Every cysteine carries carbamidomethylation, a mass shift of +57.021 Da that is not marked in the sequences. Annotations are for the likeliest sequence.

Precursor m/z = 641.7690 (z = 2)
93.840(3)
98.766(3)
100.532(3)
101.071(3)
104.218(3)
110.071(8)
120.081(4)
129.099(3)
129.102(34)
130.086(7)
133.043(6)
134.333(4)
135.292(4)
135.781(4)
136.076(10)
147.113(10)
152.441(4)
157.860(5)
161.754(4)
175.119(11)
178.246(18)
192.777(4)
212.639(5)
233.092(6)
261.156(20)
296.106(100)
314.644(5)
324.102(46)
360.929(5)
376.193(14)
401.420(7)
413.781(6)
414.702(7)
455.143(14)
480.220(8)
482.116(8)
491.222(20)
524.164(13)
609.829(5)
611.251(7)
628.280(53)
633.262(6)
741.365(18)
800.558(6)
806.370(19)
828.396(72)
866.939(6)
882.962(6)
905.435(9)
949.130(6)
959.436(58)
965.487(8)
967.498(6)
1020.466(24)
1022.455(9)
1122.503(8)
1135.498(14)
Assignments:
mz,ion
110.071,imm(H)
133.043,a1
136.076,imm(Y)
175.119,y1
296.106,a2
314.644,y5²⁺
324.102,b2
376.193,y3
414.702,y7²⁺
455.143,b3
480.220,y8²⁺
491.222,y4
524.164,b4-H2O
611.251,y5-NH3
628.280,y5
633.262,precursor-NH3²⁺
741.365,y6
828.396,y7
959.436,y8
1122.503,y9
Rank 1: CYMSLHDSNR
Posterior probability: 99%
Elemental formula: C51H79N17O18S2 | Monoisotopic mass: 1281.5230 Da | Share of listed intensity explained: 62% | Backbone bonds with an ion: 8 of 9 | Stretches of unproven order: S8-N9

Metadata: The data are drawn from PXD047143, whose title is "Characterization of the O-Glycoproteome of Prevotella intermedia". Source organism: Prevotella intermedia ATCC 25611 = DSM 20706. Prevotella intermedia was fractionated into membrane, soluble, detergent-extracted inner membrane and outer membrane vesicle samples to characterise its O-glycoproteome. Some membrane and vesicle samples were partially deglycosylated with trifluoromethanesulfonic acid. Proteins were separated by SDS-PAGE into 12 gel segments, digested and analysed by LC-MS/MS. Conditions of this sample: strain: ATCC 25611. Digestion of the proteins employed trypsin. Fragmentation by HCD; spectra measured on Orbitrap Fusion Lumos.